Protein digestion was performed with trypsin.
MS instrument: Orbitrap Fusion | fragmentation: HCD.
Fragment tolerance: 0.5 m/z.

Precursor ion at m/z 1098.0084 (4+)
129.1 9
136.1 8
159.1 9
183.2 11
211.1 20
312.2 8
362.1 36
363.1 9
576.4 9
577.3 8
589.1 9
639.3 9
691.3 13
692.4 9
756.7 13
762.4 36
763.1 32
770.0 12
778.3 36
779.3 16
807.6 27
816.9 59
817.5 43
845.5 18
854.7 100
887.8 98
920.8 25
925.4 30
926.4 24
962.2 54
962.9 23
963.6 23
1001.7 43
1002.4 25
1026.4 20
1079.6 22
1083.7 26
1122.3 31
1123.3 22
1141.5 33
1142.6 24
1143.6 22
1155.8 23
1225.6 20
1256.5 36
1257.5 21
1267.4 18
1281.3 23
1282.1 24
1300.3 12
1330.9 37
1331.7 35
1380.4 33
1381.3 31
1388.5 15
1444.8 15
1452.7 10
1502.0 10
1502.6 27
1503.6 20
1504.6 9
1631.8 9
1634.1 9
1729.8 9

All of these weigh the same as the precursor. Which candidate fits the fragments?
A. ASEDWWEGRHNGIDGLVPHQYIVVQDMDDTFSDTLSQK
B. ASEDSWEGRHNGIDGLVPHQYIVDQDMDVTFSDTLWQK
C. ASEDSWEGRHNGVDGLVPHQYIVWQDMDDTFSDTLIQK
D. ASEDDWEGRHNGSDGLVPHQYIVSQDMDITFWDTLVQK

Answer A: ASEDWWEGRHNGIDGLVPHQYIVVQDMDDTFSDTLSQK.

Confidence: firm, 99%
Assignments:
mz,ion
854.7,b22³⁺
887.8,b23³⁺ or y23-H2O³⁺
816.9,b21³⁺
962.2,b17²⁺
1001.7,b26³⁺
1330.9,b23²⁺
362.1,y3
762.4,b20³⁺
778.3,y7
1256.5,y11
1141.5,y10
1380.4,b24²⁺
925.4,y8
1502.6,y13
1083.7,b28³⁺
1142.6,y10 isotope
1155.8,b30³⁺
1281.3,b22²⁺
1257.5,y11 isotope
1026.4,y9
1503.6,y13 isotope
779.3,y7 isotope
691.3,y6
770.0,b13²⁺
576.4,y5
363.1,y3 isotope
589.1,b5
1729.8,y15
136.1,Y immonium